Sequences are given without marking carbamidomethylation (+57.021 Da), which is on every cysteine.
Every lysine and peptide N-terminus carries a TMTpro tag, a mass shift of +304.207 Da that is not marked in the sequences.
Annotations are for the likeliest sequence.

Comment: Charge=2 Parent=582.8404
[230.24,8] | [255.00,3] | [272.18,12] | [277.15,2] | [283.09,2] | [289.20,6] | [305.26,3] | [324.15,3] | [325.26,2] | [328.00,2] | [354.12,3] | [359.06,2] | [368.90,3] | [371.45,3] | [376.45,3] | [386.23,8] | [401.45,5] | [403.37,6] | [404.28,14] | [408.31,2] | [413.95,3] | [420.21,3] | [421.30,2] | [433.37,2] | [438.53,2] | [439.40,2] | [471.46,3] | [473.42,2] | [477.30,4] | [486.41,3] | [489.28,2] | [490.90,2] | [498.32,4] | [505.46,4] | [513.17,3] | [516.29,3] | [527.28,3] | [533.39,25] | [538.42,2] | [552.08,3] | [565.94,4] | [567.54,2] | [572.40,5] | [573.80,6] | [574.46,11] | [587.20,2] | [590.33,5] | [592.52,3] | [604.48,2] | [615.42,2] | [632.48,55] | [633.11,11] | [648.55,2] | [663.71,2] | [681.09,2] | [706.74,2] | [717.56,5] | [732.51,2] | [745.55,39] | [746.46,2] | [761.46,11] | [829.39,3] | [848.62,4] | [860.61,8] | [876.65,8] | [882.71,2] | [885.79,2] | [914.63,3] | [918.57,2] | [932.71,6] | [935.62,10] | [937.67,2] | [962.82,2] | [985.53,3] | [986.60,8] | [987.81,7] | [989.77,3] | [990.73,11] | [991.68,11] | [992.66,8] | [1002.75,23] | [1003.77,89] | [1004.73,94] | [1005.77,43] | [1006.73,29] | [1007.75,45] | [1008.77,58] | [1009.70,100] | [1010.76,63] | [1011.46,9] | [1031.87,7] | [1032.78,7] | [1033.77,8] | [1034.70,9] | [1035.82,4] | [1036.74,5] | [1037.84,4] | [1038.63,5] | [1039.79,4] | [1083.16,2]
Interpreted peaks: {"289.20": "y2 +NR", "420.21": "y3 +M", "761.46": "y6 +EVL", "404.28": "b1 +V", "745.55": "b4 +EVL", "876.65": "b5 +M", "990.73": "b6 +N", "272.18": "y2-NH3", "376.45": "a1", "505.46": "a2", "604.48": "a3", "717.56": "a4", "848.62": "a5", "533.39": "y4 or b2", "632.48": "y5 or b3", "746.46": "b4 13C"}
Candidate: VEVLMNR [firm]
Elemental formula: C44[13C]7H90N12[15N]2O14S; Monoisotopic mass: 1163.6657 Da; Error: +0.5 ppm; Matched intensity: 19%; Bond coverage: 4 of 6; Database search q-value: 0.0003; Neutral mass: 1163.666 Da; Residues whose order the peaks leave open: E2-L4

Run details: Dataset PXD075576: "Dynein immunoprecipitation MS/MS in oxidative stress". Sample from Homo sapiens. enzyme=trypsin. Mass spectrometer: Orbitrap Eclipse. Fragmentation method: HCD. Fragment tolerance: 0.5 m/z.